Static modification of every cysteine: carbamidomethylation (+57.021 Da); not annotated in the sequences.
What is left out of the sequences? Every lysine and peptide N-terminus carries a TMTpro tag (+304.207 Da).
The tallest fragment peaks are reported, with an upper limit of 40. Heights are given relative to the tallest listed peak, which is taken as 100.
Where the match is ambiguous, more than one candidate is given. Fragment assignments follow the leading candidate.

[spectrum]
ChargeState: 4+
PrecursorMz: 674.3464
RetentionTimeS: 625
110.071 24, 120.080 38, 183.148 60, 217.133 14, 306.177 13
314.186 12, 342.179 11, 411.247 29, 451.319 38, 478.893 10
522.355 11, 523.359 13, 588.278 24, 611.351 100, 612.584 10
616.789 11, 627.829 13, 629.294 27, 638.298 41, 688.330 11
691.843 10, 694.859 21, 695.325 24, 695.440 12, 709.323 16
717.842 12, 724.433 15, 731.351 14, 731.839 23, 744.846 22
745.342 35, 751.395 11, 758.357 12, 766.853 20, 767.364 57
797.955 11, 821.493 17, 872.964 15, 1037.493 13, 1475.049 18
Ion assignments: 110.071 -> imm. H, 120.080 -> imm. F, 306.177 -> y(2)²⁺, 342.179 -> internal PPF, 411.247 -> y(4)²⁺, 451.319 -> y(1), 611.351 -> y(2), 629.294 -> b(8)-H2O²⁺, 638.298 -> b(8)²⁺, 724.433 -> y(3), 731.351 -> b(9)²⁺, 758.357 -> b(10)-NH3²⁺, 766.853 -> b(10)²⁺, 821.493 -> y(4), 1037.493 -> b(6)
Match: SQCLEDHTWAPPFPICK (confidence 99%)
Molecular formula: C109[13C]14H186N26[15N]4O33S2
Cleavages seen: 8 of 16
From protein: C4b-binding protein beta chain (C4BPB, P20851)
Taxon: Homo sapiens
Measured neutral mass: 2693.356 Da
Residues whose order the peaks leave open: S1-D6, H7-T8, P11-F13

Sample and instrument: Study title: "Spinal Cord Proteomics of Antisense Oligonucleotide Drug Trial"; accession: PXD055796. Sampled organism(s): Homo sapiens. Recorded for this sample: run type: fraction series; material: spinal cord tissue; extract: high-pH reversed-phase peptide fraction; fraction: 05. The digesting enzyme was trypsin. The fragmentation method was HCD, and the measurements were made on Orbitrap Astral.